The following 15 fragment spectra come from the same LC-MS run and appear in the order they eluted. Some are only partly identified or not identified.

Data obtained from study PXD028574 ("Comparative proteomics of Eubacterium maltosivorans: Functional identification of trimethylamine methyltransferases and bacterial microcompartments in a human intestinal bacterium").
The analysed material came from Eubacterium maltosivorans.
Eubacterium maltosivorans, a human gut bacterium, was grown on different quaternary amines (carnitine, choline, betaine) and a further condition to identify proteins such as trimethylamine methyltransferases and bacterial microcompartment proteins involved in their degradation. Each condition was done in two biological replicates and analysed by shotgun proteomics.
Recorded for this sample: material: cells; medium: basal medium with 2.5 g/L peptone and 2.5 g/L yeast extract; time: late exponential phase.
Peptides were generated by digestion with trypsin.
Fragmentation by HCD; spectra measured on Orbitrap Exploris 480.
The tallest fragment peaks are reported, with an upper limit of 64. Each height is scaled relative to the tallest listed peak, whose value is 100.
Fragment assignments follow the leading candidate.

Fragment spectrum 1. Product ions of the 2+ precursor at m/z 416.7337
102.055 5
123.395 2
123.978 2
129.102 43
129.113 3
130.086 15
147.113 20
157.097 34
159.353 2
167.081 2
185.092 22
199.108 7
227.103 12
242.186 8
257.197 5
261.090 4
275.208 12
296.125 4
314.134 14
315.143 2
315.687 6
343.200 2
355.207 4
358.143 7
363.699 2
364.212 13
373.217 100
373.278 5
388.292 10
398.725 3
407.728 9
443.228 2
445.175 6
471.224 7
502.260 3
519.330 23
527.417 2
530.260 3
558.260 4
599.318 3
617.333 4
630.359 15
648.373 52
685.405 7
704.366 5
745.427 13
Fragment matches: 147.113: y1, 275.208: y2, 388.292: y3, 519.330: y4, 648.373: y5, 745.427: y6, 373.217: y6++, 185.092: b2, 314.134: b3, 445.175: b4, 558.260: b5, 129.102: y1-H2O, 130.086: y1-NH3, 257.197: y2-H2O, 630.359: y5-H2O, 315.687: y5-H2O++, 364.212: y6-H2O++, 167.081: b2-H2O, 296.125: b3-H2O, 157.097: a2, 530.260: a5, 407.728: prec-H2O++, 199.108: int(PE-CO), 227.103: int(PE), 242.186: int(LK), 261.090: int(EM), 358.143: int(PEM), 471.224: int(PEML), 599.318: int(PEMLK), 102.055: imm. E
Best match: SPEMLKK
Probability: 0.95
Other possibilities: none

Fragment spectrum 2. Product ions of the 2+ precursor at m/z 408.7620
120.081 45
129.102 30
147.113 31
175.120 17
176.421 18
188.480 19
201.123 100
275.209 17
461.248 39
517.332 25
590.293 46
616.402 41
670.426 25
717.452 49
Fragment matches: 147.113: y1, 275.209: y2, 517.332: y4, 616.402: y5, 717.452: y6, 201.123: b2, 670.426: b6, 129.102: y1-H2O
Best match: VTVLEKK
Probability: 0.90
Other possibilities: none

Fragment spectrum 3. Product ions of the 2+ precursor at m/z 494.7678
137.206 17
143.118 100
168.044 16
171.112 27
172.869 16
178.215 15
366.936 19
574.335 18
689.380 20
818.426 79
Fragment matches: 689.380: y6, 818.426: y7, 171.112: b2, 143.118: a2
Best match: GIEDDAIKK
Probability: 0.70
Other possibilities: none

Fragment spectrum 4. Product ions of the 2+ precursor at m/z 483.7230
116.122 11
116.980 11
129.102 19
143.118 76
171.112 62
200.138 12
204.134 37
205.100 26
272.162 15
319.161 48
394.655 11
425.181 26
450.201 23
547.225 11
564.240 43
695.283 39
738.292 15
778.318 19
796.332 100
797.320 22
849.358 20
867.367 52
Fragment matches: no ion series assigned
Best match: no confident match

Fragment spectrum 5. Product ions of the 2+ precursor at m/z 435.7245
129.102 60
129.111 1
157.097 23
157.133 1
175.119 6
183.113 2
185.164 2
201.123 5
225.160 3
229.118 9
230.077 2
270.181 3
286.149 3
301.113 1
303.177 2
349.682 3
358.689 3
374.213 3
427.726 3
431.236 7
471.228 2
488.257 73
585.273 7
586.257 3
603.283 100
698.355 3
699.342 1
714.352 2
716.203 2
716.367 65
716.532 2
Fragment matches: 175.119: y1, 714.352: y6, 286.149: b2, 471.228: y4-NH3, 129.111: a1
Best match: REPTDPR
Probability: 0.30
Other possibilities: none

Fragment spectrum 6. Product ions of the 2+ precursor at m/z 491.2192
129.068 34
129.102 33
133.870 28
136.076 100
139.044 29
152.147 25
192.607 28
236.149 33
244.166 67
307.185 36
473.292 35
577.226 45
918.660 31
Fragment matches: 244.166: y2, 577.226: y5, 129.068: b2, 129.102: y1-H2O, 136.076: imm. Y
Best match: GAYICDDPK
Probability: 0.80
Other possibilities: none

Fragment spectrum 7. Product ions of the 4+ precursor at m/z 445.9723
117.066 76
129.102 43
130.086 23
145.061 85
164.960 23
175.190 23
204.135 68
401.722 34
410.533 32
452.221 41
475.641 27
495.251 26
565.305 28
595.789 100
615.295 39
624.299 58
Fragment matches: 452.221: y3, 565.305: y4
Best match: HGKDHTLNPSEINYR
Probability: 0.60
Other possibilities: none

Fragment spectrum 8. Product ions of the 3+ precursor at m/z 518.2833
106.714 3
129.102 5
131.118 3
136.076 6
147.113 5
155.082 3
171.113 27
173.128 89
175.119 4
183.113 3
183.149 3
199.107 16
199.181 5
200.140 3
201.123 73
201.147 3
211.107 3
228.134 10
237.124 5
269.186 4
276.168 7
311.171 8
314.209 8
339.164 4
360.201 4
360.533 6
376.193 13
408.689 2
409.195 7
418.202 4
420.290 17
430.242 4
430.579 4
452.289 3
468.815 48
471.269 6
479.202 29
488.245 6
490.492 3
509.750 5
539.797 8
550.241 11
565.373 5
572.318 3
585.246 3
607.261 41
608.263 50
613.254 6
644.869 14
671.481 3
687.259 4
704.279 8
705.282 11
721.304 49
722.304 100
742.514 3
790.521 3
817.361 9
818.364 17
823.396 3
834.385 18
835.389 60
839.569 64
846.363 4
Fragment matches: no ion series assigned
Best match: no peptide assigned
Part of the spectrum fits: SLLNGACGGSR, 2+, precursor 517.76. Ions: 175.119: y1, 201.123: b2, 314.209: b3, 376.193: y4, 479.202: y5, 550.241: y6, 607.261: y7, 721.304: y8, 834.385: y9

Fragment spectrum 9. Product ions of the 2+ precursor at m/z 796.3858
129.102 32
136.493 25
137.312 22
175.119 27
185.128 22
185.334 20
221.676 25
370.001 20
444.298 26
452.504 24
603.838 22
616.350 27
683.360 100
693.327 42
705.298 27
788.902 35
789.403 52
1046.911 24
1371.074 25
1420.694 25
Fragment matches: no ion series assigned
Best match: unknown

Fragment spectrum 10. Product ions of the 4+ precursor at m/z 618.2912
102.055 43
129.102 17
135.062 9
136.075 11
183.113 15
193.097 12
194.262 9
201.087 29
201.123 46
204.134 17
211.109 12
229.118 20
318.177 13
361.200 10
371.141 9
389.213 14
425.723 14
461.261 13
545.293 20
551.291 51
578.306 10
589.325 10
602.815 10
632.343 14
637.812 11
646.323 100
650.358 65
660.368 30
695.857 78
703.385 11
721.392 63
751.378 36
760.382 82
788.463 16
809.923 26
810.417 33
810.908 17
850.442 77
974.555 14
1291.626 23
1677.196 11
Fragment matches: no ion series assigned
Best match: unidentified
Part of the spectrum fits: VHTGVGVAEVEVSDDSVKASLANGK, 4+, precursor 617.82. Ions: 204.134: y2, 318.177: y3, 389.213: y4, 551.291: b6, 650.358: b7, 660.368: y7, 788.463: y8, 850.442: b9

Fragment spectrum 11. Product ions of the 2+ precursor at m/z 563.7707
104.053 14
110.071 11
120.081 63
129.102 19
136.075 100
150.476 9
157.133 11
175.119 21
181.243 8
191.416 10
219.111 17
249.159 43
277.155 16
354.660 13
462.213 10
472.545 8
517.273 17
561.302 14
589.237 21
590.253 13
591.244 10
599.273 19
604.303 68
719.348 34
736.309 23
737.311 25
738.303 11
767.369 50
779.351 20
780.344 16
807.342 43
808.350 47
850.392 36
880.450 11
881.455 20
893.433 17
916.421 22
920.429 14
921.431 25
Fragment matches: 175.119: y1, 719.348: y6, 850.392: y7, 277.155: b2, 249.159: a2, 104.053: imm. M, 136.075: imm. Y
Best match: LYMSWAAER
Probability: 0.50
Other possibilities: none

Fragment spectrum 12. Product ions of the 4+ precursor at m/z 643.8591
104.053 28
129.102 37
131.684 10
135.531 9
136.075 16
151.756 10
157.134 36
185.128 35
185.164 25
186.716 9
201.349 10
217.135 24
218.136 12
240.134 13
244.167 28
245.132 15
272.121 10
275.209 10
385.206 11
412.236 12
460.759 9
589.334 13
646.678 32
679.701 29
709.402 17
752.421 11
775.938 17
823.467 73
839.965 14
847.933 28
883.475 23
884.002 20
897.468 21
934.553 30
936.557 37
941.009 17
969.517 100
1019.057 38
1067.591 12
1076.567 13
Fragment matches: no ion series assigned
Best match: no peptide assigned

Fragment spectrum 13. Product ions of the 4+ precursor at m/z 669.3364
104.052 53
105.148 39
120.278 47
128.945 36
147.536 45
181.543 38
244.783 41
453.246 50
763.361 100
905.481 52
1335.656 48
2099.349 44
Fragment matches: 905.481: y8, 453.246: y8++, 763.361: b14++, 104.052: imm. M
Best match: RMTLEGAHVQAVCELMPYSNGLVR
Probability: 0.60
Other possibilities: none

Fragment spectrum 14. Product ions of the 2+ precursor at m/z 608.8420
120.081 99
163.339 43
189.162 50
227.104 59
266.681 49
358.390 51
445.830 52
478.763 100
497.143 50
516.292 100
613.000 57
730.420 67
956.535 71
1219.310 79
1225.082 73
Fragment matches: 516.292: y4, 730.420: y6, 956.535: y8, 478.763: y8++, 227.104: int(PE), 120.081: imm. F
Best match: LFPETLPMLR
Probability: 0.80
Other possibilities: none

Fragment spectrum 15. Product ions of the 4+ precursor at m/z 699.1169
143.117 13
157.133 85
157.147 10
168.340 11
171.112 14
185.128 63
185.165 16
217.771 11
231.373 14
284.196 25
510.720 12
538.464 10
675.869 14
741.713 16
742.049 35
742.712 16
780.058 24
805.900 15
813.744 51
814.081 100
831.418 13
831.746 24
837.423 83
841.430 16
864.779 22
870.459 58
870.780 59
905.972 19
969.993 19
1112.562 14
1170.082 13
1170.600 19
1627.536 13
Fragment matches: 675.869: y12++, 805.900: y14++, 841.430: y15++, 741.713: y20+++, 780.058: y21+++, 813.744: y22+++, 837.423: y23+++, 870.459: y24+++, 185.128: b2, 284.196: b3, 157.133: a2, 143.117: int(VA-CO), 171.112: int(VA), 742.049: y20+++ isotope, 814.081: y22+++ isotope
Best match: ALVATDGDIQKAMEYLREQGLAATTK
Probability: 0.90
Other possibilities: none